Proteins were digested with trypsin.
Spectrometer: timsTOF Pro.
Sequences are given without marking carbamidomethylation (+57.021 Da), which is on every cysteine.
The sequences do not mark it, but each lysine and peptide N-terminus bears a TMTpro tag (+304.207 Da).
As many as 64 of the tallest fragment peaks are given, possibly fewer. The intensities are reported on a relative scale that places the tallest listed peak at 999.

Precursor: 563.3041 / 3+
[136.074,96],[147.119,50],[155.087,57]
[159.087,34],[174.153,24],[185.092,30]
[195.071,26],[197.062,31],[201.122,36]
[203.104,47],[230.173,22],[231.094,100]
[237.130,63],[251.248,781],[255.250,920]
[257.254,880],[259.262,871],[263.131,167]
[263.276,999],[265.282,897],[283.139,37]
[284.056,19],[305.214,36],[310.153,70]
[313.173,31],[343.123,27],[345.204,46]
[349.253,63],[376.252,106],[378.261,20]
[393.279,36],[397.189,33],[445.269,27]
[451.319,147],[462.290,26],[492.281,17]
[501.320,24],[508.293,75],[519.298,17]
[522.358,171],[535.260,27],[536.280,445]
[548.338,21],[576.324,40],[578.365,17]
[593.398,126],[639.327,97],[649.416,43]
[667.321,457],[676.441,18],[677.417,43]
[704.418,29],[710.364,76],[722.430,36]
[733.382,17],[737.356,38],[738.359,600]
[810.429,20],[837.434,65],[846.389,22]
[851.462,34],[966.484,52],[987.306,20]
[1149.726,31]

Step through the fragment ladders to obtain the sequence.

Neutral mass 1686.890 Da (precursor m/z 563.3041, 3+).

y series, C-terminal residue first, counted from water plus a proton (19.018):
y1 451.319: +432.301 = K(+304.21)
y2 522.358: +71.039 = A
y3 593.398: +71.040 = A
y4 722.430: +129.032 = E
Last y ion to whole peptide (MH+): 965.47 = a gap that this step does not resolve

b series, N-terminal residue first, counted from a proton (1.007):
b1 376.252: +375.245 = A with the terminal +304.21
b2 536.280: +160.028 = C(+57.02)
b3 667.321: +131.041 = M
b4 738.359: +71.038 = A
b5 837.434: +99.075 = V
b6 966.484: +129.050 = E

Match: ACMAVEEAAK, calculated mass 1686.893 Da.

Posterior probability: 99%
Interpreted peaks: 451.319 -> y1; 522.358 -> y2; 593.398 -> y3; 722.430 -> y4; 376.252 -> b1; 536.280 -> b2; 667.321 -> b3; 738.359 -> b4; 837.434 -> b5; 966.484 -> b6; 704.418 -> y4-H2O; 508.293 -> a2; 639.327 -> a3; 710.364 -> a4; 305.214 -> tag ion